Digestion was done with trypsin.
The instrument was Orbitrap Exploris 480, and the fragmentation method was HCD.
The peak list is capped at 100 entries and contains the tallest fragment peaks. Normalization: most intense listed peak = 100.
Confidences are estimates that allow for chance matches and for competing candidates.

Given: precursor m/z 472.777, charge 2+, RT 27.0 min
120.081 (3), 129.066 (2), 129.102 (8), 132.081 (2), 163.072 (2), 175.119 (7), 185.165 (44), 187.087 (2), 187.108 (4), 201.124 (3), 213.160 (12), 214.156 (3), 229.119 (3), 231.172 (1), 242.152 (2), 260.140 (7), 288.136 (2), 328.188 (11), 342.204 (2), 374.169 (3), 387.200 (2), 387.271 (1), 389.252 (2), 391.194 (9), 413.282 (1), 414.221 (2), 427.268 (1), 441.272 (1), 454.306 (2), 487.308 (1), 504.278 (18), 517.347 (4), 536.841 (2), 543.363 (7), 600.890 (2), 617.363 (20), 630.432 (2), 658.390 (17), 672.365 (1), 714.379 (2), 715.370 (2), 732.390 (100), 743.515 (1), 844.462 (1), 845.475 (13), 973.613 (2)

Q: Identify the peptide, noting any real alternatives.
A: VIDILSER
How sure: confident

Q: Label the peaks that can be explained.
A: [(175.12, "y1"), (185.17, "a2"), (201.12, "int. LS"), (213.16, "b2"), (229.12, "int. ID"), (328.19, "b3"), (342.20, "int. IDI"), (374.17, "y3-17"), (391.19, "y3"), (441.27, "b4"), (504.28, "y4"), (617.36, "y5"), (714.38, "y6-18"), (715.37, "y6-17"), (732.39, "y6"), (845.48, "y7")]

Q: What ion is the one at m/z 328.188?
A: Peak m/z 328.188 -> b3: the first 3 residues (VID), charge 1+.

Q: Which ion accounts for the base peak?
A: m/z 732.390: y6, the last 6 residues (DILSER), charge 1+.

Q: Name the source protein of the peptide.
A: DNA replication protein MCM family putative (MMP0030, Q6M187, Methanococcus maripaludis), residues 271 to 278.

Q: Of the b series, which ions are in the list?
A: b2, b3 and b4.